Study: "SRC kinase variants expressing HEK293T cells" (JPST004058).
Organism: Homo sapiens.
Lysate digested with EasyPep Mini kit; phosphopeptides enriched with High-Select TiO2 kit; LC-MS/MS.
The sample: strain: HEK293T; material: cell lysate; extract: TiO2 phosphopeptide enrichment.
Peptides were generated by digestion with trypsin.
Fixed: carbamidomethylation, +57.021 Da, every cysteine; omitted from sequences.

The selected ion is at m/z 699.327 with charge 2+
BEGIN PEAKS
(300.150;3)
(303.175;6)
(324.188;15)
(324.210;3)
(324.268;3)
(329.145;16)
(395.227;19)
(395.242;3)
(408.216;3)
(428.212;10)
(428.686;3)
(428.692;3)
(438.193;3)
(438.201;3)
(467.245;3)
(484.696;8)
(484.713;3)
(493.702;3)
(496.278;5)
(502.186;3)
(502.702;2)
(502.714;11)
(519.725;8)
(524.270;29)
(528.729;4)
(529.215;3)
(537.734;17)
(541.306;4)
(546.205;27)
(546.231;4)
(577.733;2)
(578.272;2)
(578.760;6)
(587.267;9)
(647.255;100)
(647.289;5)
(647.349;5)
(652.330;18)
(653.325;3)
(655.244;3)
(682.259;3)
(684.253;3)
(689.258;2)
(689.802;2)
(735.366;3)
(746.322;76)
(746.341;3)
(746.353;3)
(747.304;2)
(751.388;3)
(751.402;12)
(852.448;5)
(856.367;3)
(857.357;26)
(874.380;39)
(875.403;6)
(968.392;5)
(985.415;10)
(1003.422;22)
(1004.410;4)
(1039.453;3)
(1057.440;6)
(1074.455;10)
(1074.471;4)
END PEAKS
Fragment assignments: 303.175: y2; 324.188: b3; 329.145: int AEQ; 395.227: b4; 428.212: int VAEQ; 428.692: y6-H2O^2; 493.702: y7-NH3^2; 496.278: a5; 524.270: b5; 528.729: y8-H2O^2; 529.215: y8-NH3^2; 537.734: y8^2; 546.205: y3; 578.272: y9-H2O^2; 578.760: y9-NH3^2; 587.267: y9^2; 647.255: y4; 652.330: b6; 746.322: y5; 751.402: b7; 852.448: b8; 856.367: y6-H2O; 857.357: y6-NH3; 874.380: y6; 985.415: y7-H2O; 1003.422: y7; 1057.440: y8-NH3; 1074.455: y8
Likeliest peptide: [Gln->pyro-Glu]-QLVAEQVTY[Phospho]QR
ID confidence: secure, 99%
Explained intensity: 79%
Source protein: DNA replication licensing factor MCM2 (MCM2, P49736)
Residues: 838-848
Taxon: Homo sapiens
Precursor neutral mass: 1396.639 Da